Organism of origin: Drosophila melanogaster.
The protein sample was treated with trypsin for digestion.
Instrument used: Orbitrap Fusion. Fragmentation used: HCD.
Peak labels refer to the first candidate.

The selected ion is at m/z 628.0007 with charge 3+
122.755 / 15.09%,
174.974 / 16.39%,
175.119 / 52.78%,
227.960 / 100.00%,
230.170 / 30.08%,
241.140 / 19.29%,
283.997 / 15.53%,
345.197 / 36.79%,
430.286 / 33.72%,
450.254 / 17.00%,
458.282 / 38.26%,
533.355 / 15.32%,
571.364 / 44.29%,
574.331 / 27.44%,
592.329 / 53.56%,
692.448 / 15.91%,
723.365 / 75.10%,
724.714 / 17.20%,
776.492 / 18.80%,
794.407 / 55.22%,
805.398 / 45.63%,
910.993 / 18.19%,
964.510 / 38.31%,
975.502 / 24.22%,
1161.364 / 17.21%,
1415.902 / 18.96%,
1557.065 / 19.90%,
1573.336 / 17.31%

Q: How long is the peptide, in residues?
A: Peptide length = 17 residues.

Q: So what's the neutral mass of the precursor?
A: First m/z − 1.00728, then × 3: 1880.980 Da.

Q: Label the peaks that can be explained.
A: {"175.12": "y1", "574.33": "y6", "805.40": "y8", "975.50": "y10", "450.25": "b2", "592.33": "b4", "723.37": "b5", "794.41": "b6", "964.51": "b8", "230.17": "cleaved tag"}

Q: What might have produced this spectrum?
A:
* (tmt)-YGAAMALGIAC(cam)AGTGLR: 99%

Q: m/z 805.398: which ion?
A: m/z 805.398, ion y8, the last 8 residues (ACAGTGLR), charge 1+.

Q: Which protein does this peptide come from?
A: 26S proteasome non-ATPase regulatory subunit 1 (Rpn2, Q9V3P6), residues 665 to 681.

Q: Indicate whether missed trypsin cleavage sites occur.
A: Count: 0.